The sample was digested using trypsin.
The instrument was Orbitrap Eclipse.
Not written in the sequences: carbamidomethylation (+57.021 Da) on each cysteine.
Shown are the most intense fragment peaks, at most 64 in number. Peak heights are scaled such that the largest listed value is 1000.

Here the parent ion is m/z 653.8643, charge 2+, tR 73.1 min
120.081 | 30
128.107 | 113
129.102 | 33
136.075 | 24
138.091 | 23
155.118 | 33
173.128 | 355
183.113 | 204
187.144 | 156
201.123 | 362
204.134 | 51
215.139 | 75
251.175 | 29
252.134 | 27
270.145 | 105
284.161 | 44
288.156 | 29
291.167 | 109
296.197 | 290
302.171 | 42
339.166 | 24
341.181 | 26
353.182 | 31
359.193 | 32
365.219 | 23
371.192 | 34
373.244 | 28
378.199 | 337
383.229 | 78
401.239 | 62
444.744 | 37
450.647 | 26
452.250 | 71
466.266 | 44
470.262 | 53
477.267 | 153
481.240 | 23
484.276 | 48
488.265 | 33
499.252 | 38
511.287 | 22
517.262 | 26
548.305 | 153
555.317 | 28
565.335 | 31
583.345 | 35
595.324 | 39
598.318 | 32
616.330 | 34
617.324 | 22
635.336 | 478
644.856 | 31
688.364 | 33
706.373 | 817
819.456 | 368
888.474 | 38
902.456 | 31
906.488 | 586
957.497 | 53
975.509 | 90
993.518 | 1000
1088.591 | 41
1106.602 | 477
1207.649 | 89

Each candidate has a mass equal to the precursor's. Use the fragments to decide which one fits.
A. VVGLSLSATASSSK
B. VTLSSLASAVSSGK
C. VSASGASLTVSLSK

Selected: B, VTLSSLASAVSSGK.

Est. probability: 99%
Peak identities:
129.102	y1-H2O+
173.128	a2+
183.113	b2-H2O+
187.144	int(TL-CO)
201.123	b2+
204.134	y2+
215.139	int(TL)
270.145	int(LSS-H2O)
284.161	int(TLS-H2O)
288.156	int(LSS)
291.167	y3+
296.197	b3-H2O+
302.171	int(TLS)
359.193	int(SSLA)
373.244	a4+
378.199	y4+
383.229	b4-H2O+
401.239	b4+
444.744	y10-H2O++
470.262	b5-H2O+
477.267	y5+
548.305	y6+
583.345	b6-H2O+
595.324	y13-H2O++
617.324	y7-H2O+
635.336	y7+
644.856	parent-H2O++
688.364	y8-H2O+
706.373	y8+
819.456	y9+
888.474	y10-H2O+
906.488	y10+
975.509	y11-H2O+
993.518	y11+
1088.591	y12-H2O+
1106.602	y12+
1207.649	y13+